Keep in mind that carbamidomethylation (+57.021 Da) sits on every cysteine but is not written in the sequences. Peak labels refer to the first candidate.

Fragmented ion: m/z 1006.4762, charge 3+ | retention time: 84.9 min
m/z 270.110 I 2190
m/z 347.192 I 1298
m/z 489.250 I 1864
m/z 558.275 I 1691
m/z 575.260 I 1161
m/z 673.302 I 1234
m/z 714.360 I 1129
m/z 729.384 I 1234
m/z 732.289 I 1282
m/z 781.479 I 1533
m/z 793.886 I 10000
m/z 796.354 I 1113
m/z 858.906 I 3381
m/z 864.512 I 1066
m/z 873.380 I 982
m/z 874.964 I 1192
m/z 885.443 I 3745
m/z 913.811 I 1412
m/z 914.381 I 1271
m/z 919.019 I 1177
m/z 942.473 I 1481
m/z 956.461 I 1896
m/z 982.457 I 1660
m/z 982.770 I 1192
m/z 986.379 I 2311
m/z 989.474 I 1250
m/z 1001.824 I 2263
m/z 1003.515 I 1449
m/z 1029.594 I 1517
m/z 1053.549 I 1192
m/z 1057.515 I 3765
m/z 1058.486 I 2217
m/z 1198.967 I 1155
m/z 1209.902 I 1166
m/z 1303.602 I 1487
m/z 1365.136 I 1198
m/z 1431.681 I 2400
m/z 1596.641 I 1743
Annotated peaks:
y3 347.192
y7 885.443
y8 956.461
y9 1057.515
y14^2+ 793.886
b7 714.360
Hits:
#1 SAMPVEVCSIDIEPGDFITAFDYLAEK [60%]
Measured neutral mass: 3016.407 Da

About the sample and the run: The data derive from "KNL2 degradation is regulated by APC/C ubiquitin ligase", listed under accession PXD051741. Sample from Arabidopsis thaliana. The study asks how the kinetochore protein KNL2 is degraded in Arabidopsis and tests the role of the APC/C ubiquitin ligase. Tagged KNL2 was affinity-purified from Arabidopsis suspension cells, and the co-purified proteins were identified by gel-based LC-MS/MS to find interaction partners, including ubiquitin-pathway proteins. Digestion: trypsin. Instrument: maXis.